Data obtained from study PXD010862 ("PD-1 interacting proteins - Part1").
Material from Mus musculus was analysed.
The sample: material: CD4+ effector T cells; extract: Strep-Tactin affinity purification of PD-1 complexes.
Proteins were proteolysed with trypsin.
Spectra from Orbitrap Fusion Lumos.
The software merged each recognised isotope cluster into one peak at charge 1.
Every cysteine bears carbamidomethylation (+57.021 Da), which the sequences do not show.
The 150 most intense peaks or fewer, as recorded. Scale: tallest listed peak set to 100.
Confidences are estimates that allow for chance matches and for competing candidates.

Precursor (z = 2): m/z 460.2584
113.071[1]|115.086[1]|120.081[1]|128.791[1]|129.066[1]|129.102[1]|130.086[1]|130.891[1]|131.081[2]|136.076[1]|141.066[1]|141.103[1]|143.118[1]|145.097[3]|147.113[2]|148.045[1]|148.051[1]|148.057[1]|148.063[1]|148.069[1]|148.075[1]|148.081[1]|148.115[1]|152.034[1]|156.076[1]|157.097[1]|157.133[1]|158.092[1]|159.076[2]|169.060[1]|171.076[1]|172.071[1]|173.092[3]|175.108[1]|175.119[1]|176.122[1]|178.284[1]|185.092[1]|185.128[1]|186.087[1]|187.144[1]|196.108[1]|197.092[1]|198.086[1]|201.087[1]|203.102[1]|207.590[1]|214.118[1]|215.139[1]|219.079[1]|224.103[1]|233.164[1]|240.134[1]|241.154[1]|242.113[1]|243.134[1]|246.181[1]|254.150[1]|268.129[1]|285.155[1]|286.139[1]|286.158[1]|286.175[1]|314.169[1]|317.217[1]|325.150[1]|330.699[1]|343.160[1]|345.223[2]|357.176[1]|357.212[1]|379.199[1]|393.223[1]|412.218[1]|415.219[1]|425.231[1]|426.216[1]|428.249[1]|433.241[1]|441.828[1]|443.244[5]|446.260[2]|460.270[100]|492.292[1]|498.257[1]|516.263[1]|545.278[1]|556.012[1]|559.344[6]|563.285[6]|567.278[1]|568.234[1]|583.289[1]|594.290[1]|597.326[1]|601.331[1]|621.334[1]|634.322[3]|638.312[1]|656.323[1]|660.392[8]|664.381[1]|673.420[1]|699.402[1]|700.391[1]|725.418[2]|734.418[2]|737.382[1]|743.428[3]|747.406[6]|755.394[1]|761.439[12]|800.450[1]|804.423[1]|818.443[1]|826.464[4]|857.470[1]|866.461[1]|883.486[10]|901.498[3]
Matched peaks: y7 761.439; y6 660.392; y5 559.344; y7-H2O 743.428; y4 446.260; a2 131.081; b2 159.076; y1 147.113; b3-H2O 242.113; y3 317.217; y1-NH3 130.086; y1-H2O 129.102; y2 246.181; b4-H2O 343.160; b2-H2O 141.066; internal IEA 314.169; y4-H2O 428.249; y6 2+ 330.699; internal TIEA 415.219; b8-H2O 755.394; b7-H2O 656.323
Hits:
  GTTTIEAVK: 0.99
Formula: C39H70N10O15 | Calculated mass: 918.5022 Da | Mass error: +0.0 ppm